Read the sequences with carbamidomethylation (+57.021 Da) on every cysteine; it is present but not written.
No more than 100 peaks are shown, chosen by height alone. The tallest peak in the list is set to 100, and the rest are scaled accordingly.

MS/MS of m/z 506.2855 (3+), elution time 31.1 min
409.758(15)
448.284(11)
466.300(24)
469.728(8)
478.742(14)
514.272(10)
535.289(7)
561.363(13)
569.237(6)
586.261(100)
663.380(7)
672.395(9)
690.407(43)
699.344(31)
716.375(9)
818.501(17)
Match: NAREDIKELLSTK
Assignment confidence: 90%
Mods: none; Formula: C64H113N19O23; Cleavages seen: 5 of 12
Peak assignments: 409.76 y(7)²⁺, 448.28 y(4), 466.30 y(8)²⁺, 478.74 b(8)²⁺, 535.29 b(9)²⁺, 561.36 y(5), 569.24 b(5)-NH3, 586.26 b(5), 672.40 y(6)-H2O, 690.41 y(6), 699.34 b(6), 818.50 y(7)

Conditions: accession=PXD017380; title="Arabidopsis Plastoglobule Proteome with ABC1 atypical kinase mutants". The sample was obtained from Arabidopsis thaliana. Recorded for this sample: strain: Col-0; time: 2.5 weeks growth; medium: soil, 16 hour photoperiod. enzyme=trypsin. The mass spectrometer was Q Exactive.